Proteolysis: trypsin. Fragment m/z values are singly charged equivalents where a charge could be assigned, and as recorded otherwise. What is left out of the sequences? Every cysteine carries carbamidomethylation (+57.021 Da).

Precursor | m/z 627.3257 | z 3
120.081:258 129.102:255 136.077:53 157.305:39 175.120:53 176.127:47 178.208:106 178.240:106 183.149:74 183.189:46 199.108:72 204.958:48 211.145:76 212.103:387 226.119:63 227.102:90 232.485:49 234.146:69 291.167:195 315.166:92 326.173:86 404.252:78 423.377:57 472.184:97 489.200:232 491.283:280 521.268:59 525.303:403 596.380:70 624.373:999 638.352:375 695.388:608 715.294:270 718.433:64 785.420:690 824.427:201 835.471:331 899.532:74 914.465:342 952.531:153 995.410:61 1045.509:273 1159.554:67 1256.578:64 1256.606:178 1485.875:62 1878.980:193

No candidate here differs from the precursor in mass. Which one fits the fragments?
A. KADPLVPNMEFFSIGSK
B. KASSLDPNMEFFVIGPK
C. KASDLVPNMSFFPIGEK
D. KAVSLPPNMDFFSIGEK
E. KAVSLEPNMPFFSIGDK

The answer is KADPLVPNMEFFSIGSK, option A.

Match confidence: 99%
Peak identities:
imm F	120.081
y1-H2O+	129.102
int PL-CO	183.149
int PL	211.145
int PN	212.103
y2+	234.146
y3+	291.167
b3+	315.166
int DPL	326.173
y4+	404.252
int PNME	472.184
y5+	491.283
b5+	525.303
a6+	596.380
b6+	624.373
y6+	638.352
y7+	785.420
b8+	835.471
y8+	914.465
y9+	1045.509
y10+	1159.554
y11+	1256.606